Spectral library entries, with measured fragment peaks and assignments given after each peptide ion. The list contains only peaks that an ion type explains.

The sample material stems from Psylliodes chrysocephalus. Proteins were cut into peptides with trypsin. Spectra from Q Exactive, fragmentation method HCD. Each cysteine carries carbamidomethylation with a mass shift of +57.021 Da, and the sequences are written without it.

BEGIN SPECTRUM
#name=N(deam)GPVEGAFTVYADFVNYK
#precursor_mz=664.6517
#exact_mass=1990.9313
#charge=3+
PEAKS
147.1125: 7 [y1]
207.1130: 22 [int. YA-CO]
235.1080: 19 [int. YA]
252.0989: 7 [b3-H2O]
263.1039: 9 [int. DF]
310.1754: 18 [y2]
334.1382: 8 [int. ADF]
341.1818: 9 [a4]
350.1343: 14 [int. YAD]
369.1760: 12 [b4]
407.1922: 14 [y3-NH3]
424.2186: 43 [y3]
480.2072: 8 [b5-H2O]
498.2184: 15 [b5]
523.2881: 27 [y4]
608.2625: 8 [b7-H2O]
626.2772: 24 [b7]
670.3572: 33 [y5]
773.3400: 15 [b8]
785.3831: 64 [y6]
856.4077: 100 [y7]
874.3884: 17 [b9]
955.4490: 24 [b10-H2O]
973.4686: 10 [b10]
1019.4834: 66 [y8]
1118.5463: 10 [y9]
END SPECTRUM
ID confidence: 99%

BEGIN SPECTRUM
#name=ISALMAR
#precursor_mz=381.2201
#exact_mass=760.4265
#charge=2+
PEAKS
86.0969: 100 [Imm-L/I]
104.0531: 3 [Imm-M]
157.1336: 5 [int. AL-CO]
173.1285: 13 [a2]
175.1205: 6 [y1]
183.1131: 5 [b2-H2O]
185.1278: 4 [int. AL]
201.1230: 9 [b2]
254.1493: 4 [b3-H2O]
377.1965: 6 [y3]
490.2804: 5 [y4]
561.3185: 13 [y5]
648.3492: 15 [y6]
END SPECTRUM
ID confidence: 99%

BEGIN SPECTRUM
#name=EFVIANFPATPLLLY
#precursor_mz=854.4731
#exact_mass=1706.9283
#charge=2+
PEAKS
120.0809: 25 [Imm-F]
136.0758: 38 [Imm-Y]
182.0811: 52 [y1]
183.1492: 56 [int. PL-CO]
199.1806: 35 [int. LL-CO]
211.1441: 87 [int. PL]
227.1755: 41 [int. LL]
249.1235: 39 [a2]
252.1348: 22 [int. PAT-H2O]
270.1447: 34 [int. PAT]
277.1180: 100 [b2]
295.1650: 99 [y2]
324.2278: 89 [int. PLL]
358.1753: 34 [b3-H2O]
376.1864: 89 [b3]
437.3131: 31 [int. PLLL]
471.2596: 27 [b4-H2O]
480.2823: 34 [int. PATPL]
489.2724: 24 [b4]
560.3114: 17 [b5]
593.3663: 45 [int. PATPLL]
618.3864: 44 [y5]
657.3298: 21 [b6-NH3]
674.3524: 26 [b6]
772.4573: 31 [y7-H2O]
803.4091: 34 [b7-H2O]
804.3969: 43 [b7-NH3]
821.4193: 62 [b7]
887.5272: 23 [y8]
1072.5415: 29 [b10-H2O]
1090.5543: 36 [b10]
END SPECTRUM
ID confidence: 99%